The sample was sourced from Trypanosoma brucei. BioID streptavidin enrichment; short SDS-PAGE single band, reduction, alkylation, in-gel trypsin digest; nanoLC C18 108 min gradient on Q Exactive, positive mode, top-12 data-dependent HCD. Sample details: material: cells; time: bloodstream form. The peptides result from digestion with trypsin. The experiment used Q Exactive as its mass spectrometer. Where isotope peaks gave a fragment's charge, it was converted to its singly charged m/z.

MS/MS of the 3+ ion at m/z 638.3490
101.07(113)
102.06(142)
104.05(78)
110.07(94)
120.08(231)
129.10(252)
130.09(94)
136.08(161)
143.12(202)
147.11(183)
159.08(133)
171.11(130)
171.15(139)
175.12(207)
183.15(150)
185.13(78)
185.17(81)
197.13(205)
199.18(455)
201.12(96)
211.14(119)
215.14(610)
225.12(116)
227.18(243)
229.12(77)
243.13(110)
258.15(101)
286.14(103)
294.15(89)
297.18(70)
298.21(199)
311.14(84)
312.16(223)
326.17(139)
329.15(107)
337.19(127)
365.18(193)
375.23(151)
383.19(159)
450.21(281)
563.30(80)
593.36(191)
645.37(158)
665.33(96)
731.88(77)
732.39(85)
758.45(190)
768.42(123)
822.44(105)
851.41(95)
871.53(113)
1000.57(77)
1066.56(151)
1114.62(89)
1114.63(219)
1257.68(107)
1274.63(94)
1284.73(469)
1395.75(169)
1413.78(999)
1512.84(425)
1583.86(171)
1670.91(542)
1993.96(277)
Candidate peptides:
1. ELSAVEGINELINRVEK (99%)
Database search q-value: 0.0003
Taxon: Trypanosoma brucei
Neutral mass: 1912.025 Da
Fragment ions:
y12 1413.78
a2 215.14
y15 1670.91
y11 1284.73
int. LI-CO 199.18
y13 1512.84
y1-H2O 129.10
int. LI 227.18
b3-H2O 312.16
int. AV-CO 143.12
y6 758.45
y1 147.11
y14 1583.86
y12-H2O 1395.75
b4-H2O 383.19
y5 645.37
a1 102.06
int. SA 159.08
int. AV 171.11
b2-H2O 225.12
y7 871.53
b2 243.13
int. VEG 286.14
y2-H2O 258.15
int. LS 201.12
y1-NH3 130.09
y9 1114.62
y8 1000.57
int. VE 229.12